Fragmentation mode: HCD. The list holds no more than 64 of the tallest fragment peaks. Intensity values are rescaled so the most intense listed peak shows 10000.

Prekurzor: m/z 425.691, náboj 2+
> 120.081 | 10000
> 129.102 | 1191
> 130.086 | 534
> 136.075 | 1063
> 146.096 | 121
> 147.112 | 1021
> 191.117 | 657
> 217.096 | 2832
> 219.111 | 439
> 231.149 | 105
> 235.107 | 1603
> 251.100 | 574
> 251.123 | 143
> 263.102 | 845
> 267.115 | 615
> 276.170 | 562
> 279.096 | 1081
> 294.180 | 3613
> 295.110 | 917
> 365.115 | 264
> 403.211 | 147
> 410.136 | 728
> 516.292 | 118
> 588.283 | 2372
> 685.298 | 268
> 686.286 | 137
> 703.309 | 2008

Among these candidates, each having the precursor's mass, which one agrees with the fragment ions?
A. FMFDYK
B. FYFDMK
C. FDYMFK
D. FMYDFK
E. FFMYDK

C
Series b and y, matched ions: 2 for A, 2 for B, 5 for C, 3 for D and 2 for E.

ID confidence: fairly high
Assignments: 147.11 (y1), 294.18 (y2), 588.28 (y4), 703.31 (y5), 263.10 (b2), 129.10 (y1-H2O), 130.09 (y1-NH3), 276.17 (y2-H2O), 685.30 (y5-H2O), 686.29 (y5-NH3), 235.11 (a2), 251.10 (int(DY-CO)), 267.12 (int(YM-CO)), 279.10 (int(DY)), 295.11 (int(YM)), 410.14 (int(DYM)), 120.08 (immonium F), 136.08 (immonium Y)